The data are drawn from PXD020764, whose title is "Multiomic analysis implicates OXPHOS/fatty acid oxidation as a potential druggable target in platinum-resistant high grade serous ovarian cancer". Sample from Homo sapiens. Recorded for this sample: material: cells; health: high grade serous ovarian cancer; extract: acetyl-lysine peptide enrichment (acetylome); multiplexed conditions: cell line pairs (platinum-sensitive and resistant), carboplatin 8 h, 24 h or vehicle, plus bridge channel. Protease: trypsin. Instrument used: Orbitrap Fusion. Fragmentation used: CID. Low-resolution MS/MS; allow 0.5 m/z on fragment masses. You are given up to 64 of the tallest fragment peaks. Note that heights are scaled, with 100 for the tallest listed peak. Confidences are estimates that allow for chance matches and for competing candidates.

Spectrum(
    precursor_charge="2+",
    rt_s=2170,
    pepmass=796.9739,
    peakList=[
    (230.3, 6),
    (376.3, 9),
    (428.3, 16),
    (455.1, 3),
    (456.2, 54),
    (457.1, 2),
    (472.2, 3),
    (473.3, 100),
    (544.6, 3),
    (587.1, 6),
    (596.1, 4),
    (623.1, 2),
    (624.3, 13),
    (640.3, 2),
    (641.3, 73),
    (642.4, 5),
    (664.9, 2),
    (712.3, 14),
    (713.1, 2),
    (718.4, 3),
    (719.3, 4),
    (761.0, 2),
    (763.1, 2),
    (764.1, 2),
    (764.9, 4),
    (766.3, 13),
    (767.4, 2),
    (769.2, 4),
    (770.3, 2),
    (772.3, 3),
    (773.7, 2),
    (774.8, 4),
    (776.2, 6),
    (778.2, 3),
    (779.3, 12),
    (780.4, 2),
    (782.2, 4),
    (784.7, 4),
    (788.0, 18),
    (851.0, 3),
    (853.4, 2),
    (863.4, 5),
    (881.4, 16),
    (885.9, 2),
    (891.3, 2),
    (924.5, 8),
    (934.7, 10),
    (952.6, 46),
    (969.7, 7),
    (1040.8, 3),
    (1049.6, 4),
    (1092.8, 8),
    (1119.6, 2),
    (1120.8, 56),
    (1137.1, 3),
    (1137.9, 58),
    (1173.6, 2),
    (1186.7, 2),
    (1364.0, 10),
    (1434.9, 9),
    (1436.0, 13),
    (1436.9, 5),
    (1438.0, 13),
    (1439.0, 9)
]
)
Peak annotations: {"473.3": "y2", "641.3": "y4", "456.2": "b2", "952.6": "b7", "788.0": "precursor-H2O^2+", "881.4": "b6", "428.3": "a2", "712.3": "y5", "624.3": "b4", "376.3": "y1", "924.5": "a7", "969.7": "y7", "863.4": "b6-H2O", "642.4": "y4 isotope", "1049.6": "b8", "713.1": "y5 isotope", "457.1": "b2 isotope", "1119.6": "y9-H2O"}
Sequence: [TMT6plex]-PEPAK[Acetyl]SAPAPK[TMT6plex]
Reliability: very high, 99%
Formula: C67[13C]8H123N15[15N]2O20
Calculated mass: 1591.9339 Da
Error: -0.4 ppm
Share of listed intensity explained: 55%
Bond coverage: 7 of 10
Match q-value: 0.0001
Neutral mass: 1591.933 Da